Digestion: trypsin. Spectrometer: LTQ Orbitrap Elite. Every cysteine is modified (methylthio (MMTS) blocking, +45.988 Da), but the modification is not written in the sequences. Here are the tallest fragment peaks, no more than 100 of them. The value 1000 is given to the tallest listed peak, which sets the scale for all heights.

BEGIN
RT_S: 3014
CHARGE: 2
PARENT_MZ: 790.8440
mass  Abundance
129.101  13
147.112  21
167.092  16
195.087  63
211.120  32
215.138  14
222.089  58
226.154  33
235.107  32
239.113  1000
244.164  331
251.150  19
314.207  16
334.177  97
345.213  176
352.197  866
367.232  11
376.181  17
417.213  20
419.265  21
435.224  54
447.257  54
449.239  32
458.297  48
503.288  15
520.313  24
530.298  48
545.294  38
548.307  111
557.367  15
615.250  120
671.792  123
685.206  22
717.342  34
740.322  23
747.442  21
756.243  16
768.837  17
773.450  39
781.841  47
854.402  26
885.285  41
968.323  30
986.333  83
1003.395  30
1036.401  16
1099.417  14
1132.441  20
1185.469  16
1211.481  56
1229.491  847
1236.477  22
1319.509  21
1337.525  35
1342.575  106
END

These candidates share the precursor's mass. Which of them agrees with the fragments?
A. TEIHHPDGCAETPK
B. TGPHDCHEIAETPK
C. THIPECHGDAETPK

Final answer: C, THIPECHGDAETPK.

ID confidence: 0.99
Assigned peaks: [(239.113, "b2"), (352.197, "b3"), (1229.491, "y11"), (244.164, "y2"), (345.213, "y3"), (671.792, "y12^2+"), (615.250, "y11^2+"), (1342.575, "y12"), (195.087, "int(HG)"), (1211.481, "y11-18"), (781.841, "prec-18^2+"), (545.294, "y5"), (1337.525, "b12"), (717.342, "y7"), (226.154, "y2-18"), (211.120, "a2"), (1003.395, "y9"), (854.402, "y8"), (740.322, "y13^2+"), (1236.477, "b11"), (685.206, "int(PECHGD)"), (147.112, "y1"), (1319.509, "b12-18"), (1132.441, "y10"), (251.150, "int(HI)"), (1036.401, "b9"), (167.092, "int(HG-28)"), (129.101, "y1-18")]